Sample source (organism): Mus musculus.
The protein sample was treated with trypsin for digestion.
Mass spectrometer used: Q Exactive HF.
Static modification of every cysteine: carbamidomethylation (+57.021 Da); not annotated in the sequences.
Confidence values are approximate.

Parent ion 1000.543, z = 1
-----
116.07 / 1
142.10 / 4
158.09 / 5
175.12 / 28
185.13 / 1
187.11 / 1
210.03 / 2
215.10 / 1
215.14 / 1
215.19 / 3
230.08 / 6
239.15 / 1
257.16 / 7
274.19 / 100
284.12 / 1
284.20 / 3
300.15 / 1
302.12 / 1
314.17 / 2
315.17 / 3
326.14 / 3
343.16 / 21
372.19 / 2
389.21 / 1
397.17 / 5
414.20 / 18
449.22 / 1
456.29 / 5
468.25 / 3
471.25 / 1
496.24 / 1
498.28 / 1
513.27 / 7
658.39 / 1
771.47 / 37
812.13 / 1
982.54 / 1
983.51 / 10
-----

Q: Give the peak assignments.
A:
- 274.19: y2
- 771.47: y7
- 175.12: y1
- 343.16: b3
- 414.20: b4
- 983.51: prec-17
- 513.27: b5
- 230.08: b2
- 397.17: b4-17
- 315.17: a3
- 284.20: int LAV
- 314.17: int VVD
- 982.54: prec-18
- 496.24: b5-17
- 187.11: int VD-28
- 389.21: y3
- 471.25: y4-17
- 300.15: int DLA
- 215.10: int VD
- 185.13: int LA
- 658.39: y6

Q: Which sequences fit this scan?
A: NDLAVVDVR
Match confidence: 99%

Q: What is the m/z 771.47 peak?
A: The identity of the m/z 771.47 peak is y7: the last 7 residues (LAVVDVR), charge 1+.

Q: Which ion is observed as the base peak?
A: m/z 274.19: y2, the last 2 residues (VR), charge 1+.

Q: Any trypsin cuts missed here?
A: Missed sites: 0.